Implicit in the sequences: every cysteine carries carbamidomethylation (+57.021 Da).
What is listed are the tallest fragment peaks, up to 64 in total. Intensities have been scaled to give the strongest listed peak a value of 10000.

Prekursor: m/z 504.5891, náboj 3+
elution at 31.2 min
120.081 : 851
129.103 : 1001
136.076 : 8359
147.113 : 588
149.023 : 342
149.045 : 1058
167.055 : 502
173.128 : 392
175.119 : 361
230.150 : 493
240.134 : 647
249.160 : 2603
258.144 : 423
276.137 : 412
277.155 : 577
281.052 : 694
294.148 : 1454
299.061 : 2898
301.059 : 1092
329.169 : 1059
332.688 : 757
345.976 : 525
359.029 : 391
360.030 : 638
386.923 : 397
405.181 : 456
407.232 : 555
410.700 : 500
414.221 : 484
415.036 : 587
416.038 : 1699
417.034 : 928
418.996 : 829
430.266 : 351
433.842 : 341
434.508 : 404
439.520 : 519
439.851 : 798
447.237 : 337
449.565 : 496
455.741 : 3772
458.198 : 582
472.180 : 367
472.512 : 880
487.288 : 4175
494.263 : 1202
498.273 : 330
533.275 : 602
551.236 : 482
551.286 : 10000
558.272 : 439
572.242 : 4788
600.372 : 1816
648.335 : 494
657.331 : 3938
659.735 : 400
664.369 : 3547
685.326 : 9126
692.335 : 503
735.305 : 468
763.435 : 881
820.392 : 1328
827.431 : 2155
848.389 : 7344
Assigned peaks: [(147.113, "y1 +K"), (294.148, "y2 +M(ox)"), (407.232, "y3 +I"), (494.263, "y4 +S"), (551.286, "y5 +G"), (664.369, "y6 +I"), (332.688, "y6^2"), (827.431, "y7 +Y"), (414.221, "y7^2"), (458.198, "b4"), (572.242, "b6 +GG"), (685.326, "b7 +I"), (848.389, "b8 +Y"), (129.103, "y1-H2O"), (230.150, "y2-CH4SO"), (276.137, "y2-H2O"), (430.266, "y4-CH4SO"), (487.288, "y5-CH4SO"), (533.275, "y5-H2O"), (600.372, "y6-CH4SO"), (763.435, "y7-CH4SO"), (657.331, "a7"), (820.392, "a8"), (240.134, "int IGS-H2O"), (249.160, "int IY-CO"), (258.144, "int IGS"), (277.155, "int IY"), (405.181, "int GSIM(ox)"), (136.076, "immonium Y")]
Proposed peptides: {"ERGDGGIYIGSIM(ox)K": "99%"}
Elemental formula: C64H106N18O22S; Theoretical neutral mass: 1510.7450 Da; Precursor mass error: +0.3 ppm; Matched intensity: 73%; Observed mass: 1510.745 Da; Peptide ends: one end was not made by the enzyme; Order not shown by the fragments: E1-D4

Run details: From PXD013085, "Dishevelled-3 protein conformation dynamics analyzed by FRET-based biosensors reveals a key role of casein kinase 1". Sampled organism(s): Homo sapiens. The study examines how casein kinase 1 epsilon (CK1ε) controls the conformation of Dishevelled-3 (DVL3) in the Wnt pathway. For mass spectrometry, FLAG-DVL3 was overexpressed in HEK293 cells with or without the studied kinase, immunoprecipitated and gel-separated, and the DVL3 band was analysed for protein identification and phosphosites. Recorded for this sample: strain: HEK293; material: immunoprecipitated FLAG-DVL3 gel band from cells; genotype: FLAG-DVL3 overexpression; extract: TiO2 phosphopeptide enrichment; method: nanoLC-MS/MS DDA HCD, 65 min gradient. The enzyme used for digestion was trypsin. Fragmentation by HCD.